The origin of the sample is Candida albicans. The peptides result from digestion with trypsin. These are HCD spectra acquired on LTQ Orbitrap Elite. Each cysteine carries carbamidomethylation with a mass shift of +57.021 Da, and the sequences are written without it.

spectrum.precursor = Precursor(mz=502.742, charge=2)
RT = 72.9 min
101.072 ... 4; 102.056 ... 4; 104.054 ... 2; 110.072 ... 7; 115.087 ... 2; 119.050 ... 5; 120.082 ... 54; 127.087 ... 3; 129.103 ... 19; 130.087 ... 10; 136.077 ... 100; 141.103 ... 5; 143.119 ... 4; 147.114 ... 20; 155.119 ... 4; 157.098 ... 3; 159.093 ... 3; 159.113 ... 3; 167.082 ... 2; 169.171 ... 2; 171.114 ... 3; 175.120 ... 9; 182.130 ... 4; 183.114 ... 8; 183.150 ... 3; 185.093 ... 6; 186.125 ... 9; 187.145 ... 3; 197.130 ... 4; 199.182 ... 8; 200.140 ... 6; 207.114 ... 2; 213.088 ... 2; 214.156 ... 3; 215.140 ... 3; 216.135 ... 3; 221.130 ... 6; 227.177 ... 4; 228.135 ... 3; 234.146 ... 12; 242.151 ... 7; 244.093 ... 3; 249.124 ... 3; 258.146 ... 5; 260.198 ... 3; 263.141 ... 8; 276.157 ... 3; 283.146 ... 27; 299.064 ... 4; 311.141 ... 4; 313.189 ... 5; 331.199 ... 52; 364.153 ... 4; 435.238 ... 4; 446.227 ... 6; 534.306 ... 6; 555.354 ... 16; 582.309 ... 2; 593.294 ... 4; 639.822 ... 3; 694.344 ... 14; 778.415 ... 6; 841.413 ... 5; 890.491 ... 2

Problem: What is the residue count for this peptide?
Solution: It has 8 residues.

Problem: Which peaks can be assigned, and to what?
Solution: 147.114 (y_1+ +K), 234.146 (y_2+ +S), 331.199 (y_3+ +P), 446.227 (y_4+ +D), 593.294 (y_5+ +F), 694.344 (y_6+ +T), 841.413 (y_7+ +F), 311.141 (b_2+ +YF), 129.103 (y_1-H2O+), 130.087 (y_1-NH3+), 216.135 (y_2-H2O+), 313.189 (y_3-H2O+), 283.146 (a_2+), 157.098 (internal-PS-CO), 167.082 (internal-PS-H2O), 185.093 (internal-PS), 213.088 (internal-DP), 221.130 (internal-FT-CO), 249.124 (internal-FT), 364.153 (internal-TFD), 120.082 (F immonium), 136.077 (Y immonium)

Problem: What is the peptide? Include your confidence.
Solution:
1) YFTFDPSK	99%

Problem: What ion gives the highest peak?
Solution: m/z 136.077 corresponds to Y immonium, i.e. the immonium ion of tyrosine.

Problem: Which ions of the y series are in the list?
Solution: y1, y2, y3, y4, y5, y6 and y7.